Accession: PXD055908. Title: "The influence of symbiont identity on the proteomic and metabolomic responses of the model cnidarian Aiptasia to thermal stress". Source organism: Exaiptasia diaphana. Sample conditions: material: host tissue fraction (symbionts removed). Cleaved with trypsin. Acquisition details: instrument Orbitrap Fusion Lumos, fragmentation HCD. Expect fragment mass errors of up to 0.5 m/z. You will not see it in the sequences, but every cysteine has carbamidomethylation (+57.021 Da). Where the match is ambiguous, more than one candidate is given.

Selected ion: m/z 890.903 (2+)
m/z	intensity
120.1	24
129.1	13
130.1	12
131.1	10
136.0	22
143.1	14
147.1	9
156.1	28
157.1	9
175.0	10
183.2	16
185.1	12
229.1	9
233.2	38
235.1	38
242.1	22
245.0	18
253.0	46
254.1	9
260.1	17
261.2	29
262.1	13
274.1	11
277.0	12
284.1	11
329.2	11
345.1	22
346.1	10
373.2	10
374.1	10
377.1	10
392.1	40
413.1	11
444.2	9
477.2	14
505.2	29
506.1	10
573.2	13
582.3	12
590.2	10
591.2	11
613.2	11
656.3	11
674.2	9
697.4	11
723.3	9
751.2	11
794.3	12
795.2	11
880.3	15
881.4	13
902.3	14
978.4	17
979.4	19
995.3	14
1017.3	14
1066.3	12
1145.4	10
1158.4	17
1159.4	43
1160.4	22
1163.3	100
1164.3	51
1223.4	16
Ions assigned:
mz,ion
147.1,y(1)
377.1,y(3)
591.2,y(5)
751.2,y(6)
880.3,y(7)
995.3,y(8)
1066.3,y(9)
1163.3,y(10)
582.3,y(10)^2
261.2,b(2)
505.2,b(4)
245.0,y(2)-NH3
697.4,b(6)-H2O
233.2,a(2)
477.2,a(4)
590.2,a(5)
573.2,y(5)-H2O or y(10)-H2O^2
120.1,immonium F
506.1,b(4) M+1
1164.3,y(10) M+1
Best hit: IFEDLPADECTIDDK
Match confidence: 0.99
Mods: only the fixed ones; Formula: C76H117N17O30S; Calculated mass: 1779.7873 Da; Backbone bonds with an ion: 10 of 14; Protein: MACPF domain-containing protein (A0A913YH92); Organism: Exaiptasia diaphana; Observed mass: 1779.791 Da